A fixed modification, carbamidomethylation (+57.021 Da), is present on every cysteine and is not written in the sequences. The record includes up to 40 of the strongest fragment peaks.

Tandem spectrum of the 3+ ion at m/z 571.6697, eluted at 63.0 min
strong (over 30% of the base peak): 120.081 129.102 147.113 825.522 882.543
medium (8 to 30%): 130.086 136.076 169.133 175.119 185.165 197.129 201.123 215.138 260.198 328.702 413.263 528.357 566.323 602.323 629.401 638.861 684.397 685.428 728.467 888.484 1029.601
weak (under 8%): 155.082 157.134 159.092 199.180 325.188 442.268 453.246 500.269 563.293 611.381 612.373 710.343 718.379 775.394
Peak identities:
m/z 147.113: y1
m/z 260.198: y2
m/z 629.401: y5
m/z 728.467: y6
m/z 825.522: y7
m/z 413.263: y7++
m/z 882.543: y8
m/z 1029.601: y9
m/z 442.268: b4
m/z 684.397: b6
m/z 888.484: b8
m/z 129.102: y1-H2O
m/z 130.086: y1-NH3
m/z 612.373: y5-NH3
m/z 157.134: a2
m/z 155.082: int(GP)
m/z 169.133: int(PV-CO)
m/z 197.129: int(PV)
m/z 325.188: int(PVQ)
m/z 453.246: int(PVQQ)
m/z 500.269: int(KEEI)
m/z 120.081: imm F
Candidate: IAKEEIFGPVQQIIK, very strong
Formula: C80H133N19O22 | Theoretical neutral mass: 1711.9873 Da | Mass error: +0.0 ppm | Cleavages seen: 8 of 14 | Source protein: Retinal dehydrogenase 1 (ALDH1A1, A0A2B4RZJ7) | Protein positions: 387-401 | Species: Stylophora pistillata

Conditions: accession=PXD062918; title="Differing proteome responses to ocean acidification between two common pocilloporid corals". Species sampled: Stylophora pistillata. Sample conditions: material: whole body tissue; treatment: seawater pCO2 ~940 ppm; time: 62 days; medium: seawater at 28 C; method: Q Exactive HF, label-free. The proteins had been digested by trypsin. The method of fragmentation was HCD.